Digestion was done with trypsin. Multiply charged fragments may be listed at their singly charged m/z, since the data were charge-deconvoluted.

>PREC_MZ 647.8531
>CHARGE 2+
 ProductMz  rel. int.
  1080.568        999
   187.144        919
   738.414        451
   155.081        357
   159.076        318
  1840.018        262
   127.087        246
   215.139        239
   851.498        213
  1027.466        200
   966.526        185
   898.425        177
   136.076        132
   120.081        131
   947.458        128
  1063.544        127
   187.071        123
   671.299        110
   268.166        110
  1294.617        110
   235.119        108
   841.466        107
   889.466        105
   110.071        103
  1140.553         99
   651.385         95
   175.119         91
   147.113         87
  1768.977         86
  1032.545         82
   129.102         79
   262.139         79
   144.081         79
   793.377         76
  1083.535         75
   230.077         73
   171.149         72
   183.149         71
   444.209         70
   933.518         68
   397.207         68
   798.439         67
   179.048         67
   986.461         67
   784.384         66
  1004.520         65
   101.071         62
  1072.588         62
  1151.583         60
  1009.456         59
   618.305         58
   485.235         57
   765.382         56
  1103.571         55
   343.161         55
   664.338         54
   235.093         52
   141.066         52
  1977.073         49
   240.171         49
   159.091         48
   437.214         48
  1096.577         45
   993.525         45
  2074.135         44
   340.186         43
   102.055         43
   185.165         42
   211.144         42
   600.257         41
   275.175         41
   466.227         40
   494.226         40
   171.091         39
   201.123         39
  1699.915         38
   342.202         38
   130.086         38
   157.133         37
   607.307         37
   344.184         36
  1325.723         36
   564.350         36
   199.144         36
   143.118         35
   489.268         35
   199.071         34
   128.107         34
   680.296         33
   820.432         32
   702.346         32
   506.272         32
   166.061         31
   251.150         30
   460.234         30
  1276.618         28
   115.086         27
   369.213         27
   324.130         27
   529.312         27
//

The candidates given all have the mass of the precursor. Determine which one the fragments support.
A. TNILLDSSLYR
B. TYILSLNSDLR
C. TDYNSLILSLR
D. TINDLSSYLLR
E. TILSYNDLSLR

Option D: TINDLSSYLLR. b and y ions matched to peaks: 2 for A, 1 for B, 1 for C, 9 for D and 3 for E.

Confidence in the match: confident
What each peak is:
mz,ion
136.076,immonium Y
175.119,y1
187.144,a2
215.139,b2
343.161,int. IND
444.209,b4
564.350,y4
651.385,y5
738.414,y6
851.498,y7
966.526,y8
1063.544,y9-NH3
1080.568,y9
1103.571,b10-NH3